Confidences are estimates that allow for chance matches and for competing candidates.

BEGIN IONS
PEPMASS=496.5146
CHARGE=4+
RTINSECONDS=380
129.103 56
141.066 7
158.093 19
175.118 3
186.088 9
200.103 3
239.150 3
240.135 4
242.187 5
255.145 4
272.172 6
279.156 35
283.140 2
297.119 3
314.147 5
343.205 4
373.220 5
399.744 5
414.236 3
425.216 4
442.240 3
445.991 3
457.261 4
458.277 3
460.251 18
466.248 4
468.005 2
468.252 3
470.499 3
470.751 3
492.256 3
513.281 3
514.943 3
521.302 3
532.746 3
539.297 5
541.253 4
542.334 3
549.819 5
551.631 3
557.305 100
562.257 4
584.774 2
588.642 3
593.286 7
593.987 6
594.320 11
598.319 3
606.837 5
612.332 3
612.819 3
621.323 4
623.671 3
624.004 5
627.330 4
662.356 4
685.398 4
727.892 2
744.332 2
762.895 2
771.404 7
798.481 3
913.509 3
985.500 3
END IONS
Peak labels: a2 = 158.093, y1 = 175.118, b2 = 186.088, int AQ = 200.103, int LK = 242.187, y2-NH3 = 255.145, y2 = 272.172, y5^2+ = 279.156, b3-NH3 = 297.119, b3 = 314.147, y6^2+ = 343.205, y3 = 373.220, y7^2+ = 399.744, int GKDL = 414.236, b4-NH3 = 425.216, b4 = 442.240, y8^2+ = 457.261, y4 = 460.251, y17^4+ = 468.005, y17^4+ iso1 = 468.252, prec-NH3^4+ = 492.256, y9^2+ = 521.302, y5-H2O = 539.297, y10^2+ = 549.819, y5 = 557.305, b11-NH3^2+ = 584.774, b11^2+ = 593.286, y11-NH3^2+ = 598.319, y11^2+ = 606.837, y17^3+ = 623.671, y17^3+ iso1 = 624.004, y12-NH3^2+ = 662.356, y6 = 685.398, y13^2+ = 727.892, y14-NH3^2+ = 762.895, y14^2+ = 771.404, y7 = 798.481, y8 = 913.509
Peptide call: NAQKSNQNGKDLKPSTPR (high)
Modified residues: none | Calculated mass: 1982.0293 Da | Share of listed intensity explained: 67% | Protein match: Nucleophosmin (Npm1, Q61937) | Position in protein: 202-219 | Stretches of unproven order: N6-Q7

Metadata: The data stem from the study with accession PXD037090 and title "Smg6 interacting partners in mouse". Organism: Mus musculus. Experimental condition: material: testis lysate; treatment: immunoprecipitation with anti-SMG6. Protease: trypsin. Setup: LTQ Orbitrap Elite, HCD.